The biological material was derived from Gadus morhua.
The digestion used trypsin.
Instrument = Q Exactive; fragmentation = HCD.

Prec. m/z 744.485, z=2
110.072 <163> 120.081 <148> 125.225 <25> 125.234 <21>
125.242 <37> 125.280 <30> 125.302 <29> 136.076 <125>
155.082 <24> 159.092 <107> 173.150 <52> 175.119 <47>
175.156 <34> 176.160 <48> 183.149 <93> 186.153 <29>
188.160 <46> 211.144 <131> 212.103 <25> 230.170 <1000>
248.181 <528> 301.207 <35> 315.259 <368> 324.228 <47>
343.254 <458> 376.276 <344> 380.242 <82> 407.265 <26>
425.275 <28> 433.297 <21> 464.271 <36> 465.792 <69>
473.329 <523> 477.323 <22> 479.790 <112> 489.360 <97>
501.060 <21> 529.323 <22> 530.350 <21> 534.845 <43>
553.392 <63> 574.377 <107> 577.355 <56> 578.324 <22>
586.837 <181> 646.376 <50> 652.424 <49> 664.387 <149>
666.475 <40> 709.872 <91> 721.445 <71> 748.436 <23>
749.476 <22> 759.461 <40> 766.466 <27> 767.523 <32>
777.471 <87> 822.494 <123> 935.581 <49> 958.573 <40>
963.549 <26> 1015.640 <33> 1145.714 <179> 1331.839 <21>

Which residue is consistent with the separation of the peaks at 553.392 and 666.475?
The gap equals 113.083 and corresponds to leucine or isoleucine (L/I), which has a residue mass of 113.084.

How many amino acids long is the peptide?
Length: 9 residues.

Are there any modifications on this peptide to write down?
Yes, it bears a TMT 6/10/11-plex tag on the N-terminus and a TMT 6/10/11-plex tag on K9.

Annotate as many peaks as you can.
376.28 -> y1 +K(+229.16) | 473.33 -> y2 +P | 574.38 -> y3 +T | 721.45 -> y4 +F | 822.49 -> y5 +T | 935.58 -> y6 +I | 1145.71 -> y8 +PL | 343.25 -> b1 +(+229.16)-I | 553.39 -> b3 +PL | 666.48 -> b4 +I | 767.52 -> b5 +T | 1015.64 -> b7 +FT | 315.26 -> a1 | 324.23 -> int(PLI) | 425.28 -> int(PLIT) | 120.08 -> imm. F | 230.17 -> cleaved tag

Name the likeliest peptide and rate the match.
(+229.16)-IPLITFTPK(+229.16)
Estimated confidence: 0.99

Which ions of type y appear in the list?
y1, y2, y3, y4, y5, y6 and y8.

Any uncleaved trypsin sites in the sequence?
No, none.

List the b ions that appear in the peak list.
b1, b3, b4, b5 and b7.

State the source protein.
Sialidase-1 (neu1, A0A8C4Z308), residues 57 to 65.